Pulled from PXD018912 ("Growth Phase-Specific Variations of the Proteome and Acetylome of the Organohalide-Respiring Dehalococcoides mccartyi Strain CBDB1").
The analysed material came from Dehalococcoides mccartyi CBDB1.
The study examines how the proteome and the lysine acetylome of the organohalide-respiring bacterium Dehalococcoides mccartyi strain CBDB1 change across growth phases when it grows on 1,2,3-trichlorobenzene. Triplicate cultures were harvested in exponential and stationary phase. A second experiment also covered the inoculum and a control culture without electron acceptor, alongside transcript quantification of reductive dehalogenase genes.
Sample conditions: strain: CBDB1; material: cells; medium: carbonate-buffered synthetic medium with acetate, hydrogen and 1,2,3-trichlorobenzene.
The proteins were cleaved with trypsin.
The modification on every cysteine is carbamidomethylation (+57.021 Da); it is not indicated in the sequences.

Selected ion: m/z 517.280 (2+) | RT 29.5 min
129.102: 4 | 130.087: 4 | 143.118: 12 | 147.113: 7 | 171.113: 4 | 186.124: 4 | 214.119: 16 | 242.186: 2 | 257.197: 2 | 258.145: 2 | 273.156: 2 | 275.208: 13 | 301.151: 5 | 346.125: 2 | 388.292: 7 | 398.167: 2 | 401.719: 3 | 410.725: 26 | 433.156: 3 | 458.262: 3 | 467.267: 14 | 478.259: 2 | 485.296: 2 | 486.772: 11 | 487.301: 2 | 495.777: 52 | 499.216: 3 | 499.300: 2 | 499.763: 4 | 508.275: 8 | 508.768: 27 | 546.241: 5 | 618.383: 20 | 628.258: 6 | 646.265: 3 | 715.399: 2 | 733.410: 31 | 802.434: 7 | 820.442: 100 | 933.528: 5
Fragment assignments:
147.113 y1 +K
275.208 y2 +K
388.292 y3 +I
618.383 y5 +TE
733.410 y6 +D
820.442 y7 +S
410.725 y7++
933.528 y8 +L
467.267 y8++
214.119 b2 +(carb)-GL
301.151 b3 +S
646.265 b6 +DTE
129.102 y1-H2O
130.087 y1-NH3
257.197 y2-H2O
715.399 y6-H2O
802.434 y7-H2O
401.719 y7-H2O++
458.262 y8-H2O++
398.167 b4-H2O
499.216 b5-H2O
628.258 b6-H2O
186.124 a2
273.156 a3
508.275 p-H2O++
508.768 p-NH3++
242.186 internal IK
346.125 internal DTE
433.156 internal SDTE
Candidates, best first:
#1 (carb)-GLSDTEIKK - fairly confident
Modifications: carbamylation on the N-terminus
Molecular formula: C43H76N12O17
Calculated monoisotopic mass: 1032.5451 Da
Bonds covered: 7 of 8
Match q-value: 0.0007
Measured neutral mass: 1032.545 Da
Order not shown by the fragments: T5-E6